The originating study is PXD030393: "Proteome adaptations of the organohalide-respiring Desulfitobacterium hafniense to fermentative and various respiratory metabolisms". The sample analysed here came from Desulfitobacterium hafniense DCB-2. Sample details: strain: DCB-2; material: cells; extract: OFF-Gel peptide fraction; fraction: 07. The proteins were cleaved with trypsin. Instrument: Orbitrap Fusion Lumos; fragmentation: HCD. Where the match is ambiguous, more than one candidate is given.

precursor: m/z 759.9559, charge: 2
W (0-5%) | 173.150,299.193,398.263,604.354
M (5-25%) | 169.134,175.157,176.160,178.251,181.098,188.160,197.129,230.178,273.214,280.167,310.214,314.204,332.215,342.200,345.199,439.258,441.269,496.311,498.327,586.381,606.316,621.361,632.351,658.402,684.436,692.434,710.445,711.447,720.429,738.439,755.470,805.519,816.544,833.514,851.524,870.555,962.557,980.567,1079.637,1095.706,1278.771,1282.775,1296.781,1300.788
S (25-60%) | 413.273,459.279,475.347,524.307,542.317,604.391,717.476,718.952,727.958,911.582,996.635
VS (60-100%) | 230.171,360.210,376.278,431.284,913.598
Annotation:
376.278  y1
475.347  y2
604.391  y3
717.476  y4
816.544  y5
913.598  y6
606.316  b3
586.381  y3-H2O
310.214  int. PVL
439.258  int. PVLE
230.171  intact tag
Interpretation: [+229.1629]-NVM[+31.9898]PVLEVK[+229.1629] [probable]
Cleavages seen: 6 of 8 | Source protein: Small ribosomal subunit protein uS7 (rpsG, B8G1W2) | Protein positions: 68-76 | Taxon: Desulfitobacterium hafniense